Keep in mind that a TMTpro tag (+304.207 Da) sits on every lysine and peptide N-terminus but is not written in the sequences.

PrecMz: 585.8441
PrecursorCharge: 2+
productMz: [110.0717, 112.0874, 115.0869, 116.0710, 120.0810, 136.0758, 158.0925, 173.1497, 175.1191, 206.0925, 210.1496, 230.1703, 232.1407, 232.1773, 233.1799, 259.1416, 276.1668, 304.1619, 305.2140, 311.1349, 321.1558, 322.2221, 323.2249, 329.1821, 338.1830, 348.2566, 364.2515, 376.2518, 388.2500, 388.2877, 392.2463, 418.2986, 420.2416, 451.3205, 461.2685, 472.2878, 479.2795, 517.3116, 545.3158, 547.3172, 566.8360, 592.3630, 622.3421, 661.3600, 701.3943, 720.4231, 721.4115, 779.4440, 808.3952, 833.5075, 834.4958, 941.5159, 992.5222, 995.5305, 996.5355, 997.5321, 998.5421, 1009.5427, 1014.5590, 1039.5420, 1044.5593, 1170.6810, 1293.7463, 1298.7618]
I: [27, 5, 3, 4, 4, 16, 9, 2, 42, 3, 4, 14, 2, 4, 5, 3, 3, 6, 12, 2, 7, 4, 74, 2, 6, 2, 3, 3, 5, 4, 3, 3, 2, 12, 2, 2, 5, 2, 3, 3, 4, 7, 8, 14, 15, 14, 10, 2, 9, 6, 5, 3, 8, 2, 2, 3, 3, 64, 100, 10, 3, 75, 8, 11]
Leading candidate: SSLQLYR (98%)
PTMs: only the fixed ones
Molecular formula: C46[13C]7H88N12[15N]2O15
Precursor error: +0.6 ppm
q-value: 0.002
Organism: Homo sapiens
Precursor neutral mass: 1169.674 Da
Residues whose order the peaks leave open: none
Assigned peaks:
| m/z | ion |
|---|---|
| 175.1191 | y1 |
| 338.1830 | y2 |
| 779.4440 | y6 |
| 392.2463 | b1 |
| 479.2795 | b2 |
| 592.3630 | b3 |
| 720.4231 | b4 |
| 833.5075 | b5 |
| 158.0925 | y1-NH3 |
| 321.1558 | y2-NH3 |
| 461.2685 | b2-H2O |
| 364.2515 | a1 |
| 1170.6810 | parent |
| 112.0874 | immonium R-NH3 |
| 136.0758 | immonium Y |
| 305.2140 | tag ion |

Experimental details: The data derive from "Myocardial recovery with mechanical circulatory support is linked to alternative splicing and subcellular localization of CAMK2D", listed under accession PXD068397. Species sampled: Homo sapiens. Proteolytic enzyme: trypsin. The instrument used was Q Exactive HF-X. Fragments with a clear isotope pattern were recalculated as singly charged ions.